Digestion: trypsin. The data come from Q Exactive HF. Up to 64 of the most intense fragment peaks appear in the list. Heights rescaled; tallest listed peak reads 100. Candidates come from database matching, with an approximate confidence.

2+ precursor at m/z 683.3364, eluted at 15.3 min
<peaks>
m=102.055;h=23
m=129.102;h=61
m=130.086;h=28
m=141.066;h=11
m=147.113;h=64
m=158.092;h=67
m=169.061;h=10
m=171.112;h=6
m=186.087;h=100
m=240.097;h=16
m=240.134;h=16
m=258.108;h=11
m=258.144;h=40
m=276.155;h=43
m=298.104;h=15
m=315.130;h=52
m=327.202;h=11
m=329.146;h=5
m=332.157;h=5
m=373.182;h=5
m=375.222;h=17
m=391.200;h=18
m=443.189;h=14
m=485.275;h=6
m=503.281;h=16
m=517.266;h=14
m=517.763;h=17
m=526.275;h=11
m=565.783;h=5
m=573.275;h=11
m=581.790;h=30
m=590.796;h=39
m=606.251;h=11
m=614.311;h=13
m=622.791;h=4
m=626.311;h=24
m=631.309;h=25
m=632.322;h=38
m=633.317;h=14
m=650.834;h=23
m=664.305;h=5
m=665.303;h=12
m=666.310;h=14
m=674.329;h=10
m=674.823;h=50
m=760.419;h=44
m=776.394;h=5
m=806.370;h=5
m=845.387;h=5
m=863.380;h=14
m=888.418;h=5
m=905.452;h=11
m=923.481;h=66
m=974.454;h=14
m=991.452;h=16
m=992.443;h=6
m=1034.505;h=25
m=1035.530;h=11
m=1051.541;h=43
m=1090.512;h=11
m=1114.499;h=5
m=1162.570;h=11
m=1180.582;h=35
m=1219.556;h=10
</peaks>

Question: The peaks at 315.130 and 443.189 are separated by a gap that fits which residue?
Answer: The interval measures 128.059 and matches glutamine (Q), residue mass 128.059.

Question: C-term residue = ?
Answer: Lysine, symbol K.

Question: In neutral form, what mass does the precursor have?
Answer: From (m/z − 1.00728) × 2 we get 1364.658 Da.

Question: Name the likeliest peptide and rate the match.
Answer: NAEQYKEQVEK
Assignment confidence: firm, 99%

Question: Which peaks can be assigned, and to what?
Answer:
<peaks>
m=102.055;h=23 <Imm-E>
m=129.102;h=61 <y1-H2O>
m=130.086;h=28 <y1-NH3>
m=141.066;h=11 <?>
m=147.113;h=64 <y1>
m=158.092;h=67 <a2>
m=169.061;h=10 <b2-NH3>
m=171.112;h=6 <?>
m=186.087;h=100 <b2>
m=240.097;h=16 <internal-EQ-H2O>
m=240.134;h=16 <?>
m=258.108;h=11 <internal-EQ>
m=258.144;h=40 <y2-H2O>
m=276.155;h=43 <y2>
m=298.104;h=15 <b3-NH3>
m=315.130;h=52 <b3>
m=327.202;h=11 <?>
m=329.146;h=5 <internal-AEQ>
m=332.157;h=5 <?>
m=373.182;h=5 <?>
m=375.222;h=17 <y3>
m=391.200;h=18 <?>
m=443.189;h=14 <b4>
m=485.275;h=6 <y4-H2O>
m=503.281;h=16 <y4>
m=517.266;h=14 <y8-H2O^2>
m=517.763;h=17 <y8-NH3^2>
m=526.275;h=11 <y8^2>
m=565.783;h=5 <?>
m=573.275;h=11 <?>
m=581.790;h=30 <y9-H2O^2>
m=590.796;h=39 <y9^2>
m=606.251;h=11 <b5>
m=614.311;h=13 <y5-H2O>
m=622.791;h=4 <?>
m=626.311;h=24 <y10^2>
m=631.309;h=25 <?>
m=632.322;h=38 <y5>
m=633.317;h=14 <?>
m=650.834;h=23 <?>
m=664.305;h=5 <?>
m=665.303;h=12 <?>
m=666.310;h=14 <?>
m=674.329;h=10 <precursor-H2O^2>
m=674.823;h=50 <precursor-NH3^2>
m=760.419;h=44 <y6>
m=776.394;h=5 <?>
m=806.370;h=5 <?>
m=845.387;h=5 <b7-H2O>
m=863.380;h=14 <b7>
m=888.418;h=5 <?>
m=905.452;h=11 <?>
m=923.481;h=66 <y7>
m=974.454;h=14 <?>
m=991.452;h=16 <b8>
m=992.443;h=6 <?>
m=1034.505;h=25 <y8-NH3>
m=1035.530;h=11 <?>
m=1051.541;h=43 <y8>
m=1090.512;h=11 <b9>
m=1114.499;h=5 <?>
m=1162.570;h=11 <y9-H2O>
m=1180.582;h=35 <y9>
m=1219.556;h=10 <b10>
</peaks>

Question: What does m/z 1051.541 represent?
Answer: Assignment for m/z 1051.541: y8, i.e. the last 8 residues (QYKEQVEK), charge 1+.